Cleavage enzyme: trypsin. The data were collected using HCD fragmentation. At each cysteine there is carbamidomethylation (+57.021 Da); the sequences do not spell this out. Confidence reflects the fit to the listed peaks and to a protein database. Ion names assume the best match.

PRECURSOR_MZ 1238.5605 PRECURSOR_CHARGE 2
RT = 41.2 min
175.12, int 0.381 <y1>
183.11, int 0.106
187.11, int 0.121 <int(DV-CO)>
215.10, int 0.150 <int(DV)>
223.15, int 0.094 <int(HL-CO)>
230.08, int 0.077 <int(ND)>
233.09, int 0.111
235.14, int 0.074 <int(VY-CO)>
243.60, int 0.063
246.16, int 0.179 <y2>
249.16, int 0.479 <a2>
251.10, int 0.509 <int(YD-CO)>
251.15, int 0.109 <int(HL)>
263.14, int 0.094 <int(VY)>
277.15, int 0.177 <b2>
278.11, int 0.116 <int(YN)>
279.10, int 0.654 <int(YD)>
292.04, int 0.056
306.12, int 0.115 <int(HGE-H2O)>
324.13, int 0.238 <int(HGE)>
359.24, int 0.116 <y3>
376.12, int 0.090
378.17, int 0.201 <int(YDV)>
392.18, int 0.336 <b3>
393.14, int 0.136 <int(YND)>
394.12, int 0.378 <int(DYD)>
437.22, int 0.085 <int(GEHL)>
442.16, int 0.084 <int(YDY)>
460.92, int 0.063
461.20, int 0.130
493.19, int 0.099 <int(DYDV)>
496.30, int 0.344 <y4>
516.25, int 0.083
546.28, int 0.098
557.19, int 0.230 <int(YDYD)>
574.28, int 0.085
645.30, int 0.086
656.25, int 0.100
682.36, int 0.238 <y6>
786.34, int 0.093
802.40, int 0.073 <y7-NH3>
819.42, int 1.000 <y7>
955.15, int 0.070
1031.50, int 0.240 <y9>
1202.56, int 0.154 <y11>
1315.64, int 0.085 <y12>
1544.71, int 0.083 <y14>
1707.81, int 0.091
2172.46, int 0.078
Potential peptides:
1) IYDYDVYNDLGNPDHGEHLAR: 0.99
Mods: none
Molecular formula: C109H154N30O37
Calculated mass: 2475.1091 Da
Error: -1.1 ppm
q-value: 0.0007
Order not shown by the fragments: I1-Y2, Y4-Y7, N8-D9, G11-N12, P13-D14, G16-E17